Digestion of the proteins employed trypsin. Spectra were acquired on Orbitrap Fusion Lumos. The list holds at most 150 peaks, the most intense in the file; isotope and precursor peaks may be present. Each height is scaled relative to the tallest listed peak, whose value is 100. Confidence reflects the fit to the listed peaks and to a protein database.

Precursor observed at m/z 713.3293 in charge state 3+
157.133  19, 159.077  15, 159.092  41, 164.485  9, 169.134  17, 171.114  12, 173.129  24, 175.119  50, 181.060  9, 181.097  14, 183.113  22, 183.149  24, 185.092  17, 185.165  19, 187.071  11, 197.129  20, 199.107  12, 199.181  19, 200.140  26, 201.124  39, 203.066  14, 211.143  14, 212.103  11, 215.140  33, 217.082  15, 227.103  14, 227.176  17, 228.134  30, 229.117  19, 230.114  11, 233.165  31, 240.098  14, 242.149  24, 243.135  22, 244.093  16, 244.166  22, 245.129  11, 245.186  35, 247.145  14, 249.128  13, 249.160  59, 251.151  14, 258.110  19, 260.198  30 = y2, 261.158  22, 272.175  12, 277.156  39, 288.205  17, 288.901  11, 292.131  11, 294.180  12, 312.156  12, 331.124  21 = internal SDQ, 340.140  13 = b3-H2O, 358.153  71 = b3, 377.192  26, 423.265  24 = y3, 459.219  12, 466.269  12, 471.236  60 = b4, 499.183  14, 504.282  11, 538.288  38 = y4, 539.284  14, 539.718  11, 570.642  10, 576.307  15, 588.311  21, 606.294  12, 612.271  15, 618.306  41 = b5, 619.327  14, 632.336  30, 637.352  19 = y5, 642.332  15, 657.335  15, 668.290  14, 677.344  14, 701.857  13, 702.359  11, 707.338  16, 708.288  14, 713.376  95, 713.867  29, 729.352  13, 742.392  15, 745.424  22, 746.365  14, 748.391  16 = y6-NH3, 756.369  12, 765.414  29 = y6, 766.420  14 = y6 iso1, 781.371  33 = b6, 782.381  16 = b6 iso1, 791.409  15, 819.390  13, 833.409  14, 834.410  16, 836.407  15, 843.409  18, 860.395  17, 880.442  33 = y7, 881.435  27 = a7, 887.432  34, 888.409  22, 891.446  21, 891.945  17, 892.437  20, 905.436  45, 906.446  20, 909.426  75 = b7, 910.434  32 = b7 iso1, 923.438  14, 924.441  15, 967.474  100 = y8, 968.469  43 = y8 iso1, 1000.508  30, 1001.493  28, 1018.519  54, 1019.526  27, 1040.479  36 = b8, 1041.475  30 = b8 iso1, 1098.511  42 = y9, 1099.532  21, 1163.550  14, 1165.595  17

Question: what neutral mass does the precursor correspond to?
That works out to 2136.966 Da: (m/z − 1.00728) × 3.

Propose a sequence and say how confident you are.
{"GYHIFYQMMSDQVDYLK": "99%"}

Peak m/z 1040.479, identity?
Ion: b8. m/z: 1040.479. Corresponds to the first 8 residues (GYHIFYQM), charge 1+.

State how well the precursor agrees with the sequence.
The calculated m/z equals 713.3289; accordingly, the error equals +0.6 ppm.